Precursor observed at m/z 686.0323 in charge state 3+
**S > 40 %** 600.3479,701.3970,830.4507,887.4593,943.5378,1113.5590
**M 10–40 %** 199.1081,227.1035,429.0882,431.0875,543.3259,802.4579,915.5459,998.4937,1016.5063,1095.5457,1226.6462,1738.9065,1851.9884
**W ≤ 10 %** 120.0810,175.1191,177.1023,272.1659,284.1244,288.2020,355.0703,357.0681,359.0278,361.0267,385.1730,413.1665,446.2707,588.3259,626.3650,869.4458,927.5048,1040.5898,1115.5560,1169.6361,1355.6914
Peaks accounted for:
- y1, 175.1191
- y2, 288.2020
- y4, 446.2707
- y5, 543.3259
- y5(2+), 272.1659
- y6, 600.3479
- y9, 887.4593
- y10, 1016.5063
- y11, 1113.5590
- y16, 1738.9065
- y17, 1851.9884
- b5, 588.3259
- b7, 830.4507
- b8, 943.5378
- b9, 1040.5898
- b10, 1169.6361
- b11, 1226.6462
- b12, 1355.6914
- y9-18, 869.4458
- y10-18, 998.4937
- y11-18, 1095.5457
- a2, 177.1023
- a7, 802.4579
- a8, 915.5459
- internal PE-28, 199.1081
- internal PE, 227.1035
- internal PEG, 284.1244
- internal ETGP, 385.1730
- internal PEGE, 413.1665
- Imm-F, 120.0810
Best hit: GFLNRLELPEGETGPSAIR, 0.99
PTMs: none
Elemental formula: C90H146N26O29
Mass error: +0.1 ppm
Intensity explained: 85%
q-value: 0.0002
Residues whose order the peaks leave open: G1-F2, N4-R5, L6-E7, S16-A17

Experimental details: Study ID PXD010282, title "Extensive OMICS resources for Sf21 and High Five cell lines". Organisms in this study: Spodoptera frugiperda and Trichoplusia ni. Experimental condition: strain: High Five; material: cells; extract: tryptic peptides, high pH reversed-phase prefractionated; method: MaxQuant Andromeda peak list, HCD FTMS. Proteolysis was carried out with trypsin. Processing: isotope clusters collapsed and converted to charge 1; other peaks left as measured.